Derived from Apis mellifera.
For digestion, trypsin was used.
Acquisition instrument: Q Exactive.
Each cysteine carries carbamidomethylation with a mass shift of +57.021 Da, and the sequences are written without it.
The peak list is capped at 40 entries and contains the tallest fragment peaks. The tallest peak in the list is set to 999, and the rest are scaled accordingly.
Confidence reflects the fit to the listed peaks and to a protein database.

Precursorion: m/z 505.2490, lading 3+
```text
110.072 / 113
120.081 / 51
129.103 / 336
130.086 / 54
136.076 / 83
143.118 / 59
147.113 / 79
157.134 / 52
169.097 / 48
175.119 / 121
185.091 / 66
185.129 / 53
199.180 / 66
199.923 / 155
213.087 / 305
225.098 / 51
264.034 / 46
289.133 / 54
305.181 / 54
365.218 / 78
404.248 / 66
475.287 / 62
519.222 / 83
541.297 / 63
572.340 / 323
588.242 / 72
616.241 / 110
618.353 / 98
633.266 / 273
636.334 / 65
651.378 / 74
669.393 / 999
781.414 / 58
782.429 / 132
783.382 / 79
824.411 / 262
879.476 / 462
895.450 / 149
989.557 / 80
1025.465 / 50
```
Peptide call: CKTENPDPPAVGTK
Probability: 99%
Formula: C63H104N18O23S
Theoretical neutral mass: 1512.7242 Da
Precursor error: +0.6 ppm
Matched intensity: 56%
Bonds covered: 9 of 13
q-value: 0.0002
Precursor neutral mass: 1512.725 Da
Peaks accounted for:
- 147.113: y1
- 305.181: y3
- 404.248: y4
- 475.287: y5
- 572.340: y6
- 669.393: y7
- 289.133: b2
- 519.222: b4
- 633.266: b5
- 129.103: y1-H2O
- 130.086: y1-NH3
- 651.378: y7-H2O
- 616.241: b5-NH3
- 169.097: internal PA
- 185.091: internal PD-CO
- 213.087: internal PD
- 365.218: internal PPAV